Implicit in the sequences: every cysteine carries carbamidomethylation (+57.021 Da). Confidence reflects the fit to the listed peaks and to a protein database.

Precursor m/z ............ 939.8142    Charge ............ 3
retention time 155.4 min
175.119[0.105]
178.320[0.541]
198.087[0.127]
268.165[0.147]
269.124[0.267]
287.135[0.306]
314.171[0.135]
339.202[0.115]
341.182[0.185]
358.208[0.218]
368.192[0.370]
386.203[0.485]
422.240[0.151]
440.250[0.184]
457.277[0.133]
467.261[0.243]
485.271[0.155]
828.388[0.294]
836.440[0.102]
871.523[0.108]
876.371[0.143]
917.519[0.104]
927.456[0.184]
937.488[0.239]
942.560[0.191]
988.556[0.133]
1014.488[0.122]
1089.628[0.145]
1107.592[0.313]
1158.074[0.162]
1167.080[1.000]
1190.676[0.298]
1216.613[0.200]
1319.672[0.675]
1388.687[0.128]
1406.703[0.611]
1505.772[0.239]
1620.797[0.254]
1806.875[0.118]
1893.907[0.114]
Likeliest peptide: GGTAVVPGLATSWDVSPDGLTYTFHLR - 99%
PTMs: none
Error: +2.6 ppm
Matched intensity: 72%
Backbone bonds with an ion: 13 of 26
Interpreted peaks: 175.119 is y1, 198.087 is b3-H2O, 268.165 is int. PGL, 269.124 is b4-H2O, 287.135 is b4, 339.202 is int. PGLA, 358.208 is a5, 368.192 is b5-H2O, 386.203 is b5, 440.250 is int. PGLAT, 457.277 is a6, 467.261 is b6-H2O, 485.271 is b6, 836.440 is y6, 937.488 is y7, 1107.592 is y9, 1158.074 is y21-H2O++, 1167.080 is y21++, 1216.613 is y22++, 1319.672 is y11, 1388.687 is y12-H2O, 1406.703 is y12, 1505.772 is y13, 1620.797 is y14, 1806.875 is y15, 1893.907 is y16

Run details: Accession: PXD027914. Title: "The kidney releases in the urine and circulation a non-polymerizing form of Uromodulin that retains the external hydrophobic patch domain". The sample: organism: Homo sapiens; method: Orbitrap Fusion Lumos, trypsin digest, EThcD. Enzymatic digestion was performed using trypsin. The experiment used HCD for fragmentation.